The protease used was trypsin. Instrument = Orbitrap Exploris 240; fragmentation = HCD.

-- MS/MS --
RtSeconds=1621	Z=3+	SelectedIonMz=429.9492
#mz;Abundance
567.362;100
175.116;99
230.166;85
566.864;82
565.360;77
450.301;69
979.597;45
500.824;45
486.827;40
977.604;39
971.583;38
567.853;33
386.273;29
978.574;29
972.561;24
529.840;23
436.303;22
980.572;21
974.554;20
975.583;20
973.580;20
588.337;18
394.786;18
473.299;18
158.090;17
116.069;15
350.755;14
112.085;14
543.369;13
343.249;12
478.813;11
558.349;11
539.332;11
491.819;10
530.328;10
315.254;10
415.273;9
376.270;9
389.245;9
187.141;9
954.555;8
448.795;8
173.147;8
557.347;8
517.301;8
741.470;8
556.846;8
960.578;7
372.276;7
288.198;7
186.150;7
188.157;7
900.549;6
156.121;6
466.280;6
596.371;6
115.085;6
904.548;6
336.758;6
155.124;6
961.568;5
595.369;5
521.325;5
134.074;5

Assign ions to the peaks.
- 112.085: imm(R-NH3)
- 158.090: y1-NH3
- 175.116: y1
- 230.166: cleaved tag
- 288.198: y2
- 315.254: a1
- 343.249: b1
- 350.755: b2++
- 386.273: b3++
- 389.245: y3
- 450.301: b4++
- 473.299: y6++
- 491.819: b5-H2O++
- 500.824: b5++
- 517.301: y4
- 588.337: y5

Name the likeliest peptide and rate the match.
[TMT6plex]-LK[TMT6plex]AQTIR (confidence 99%)

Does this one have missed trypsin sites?
It contains 1, located after K2.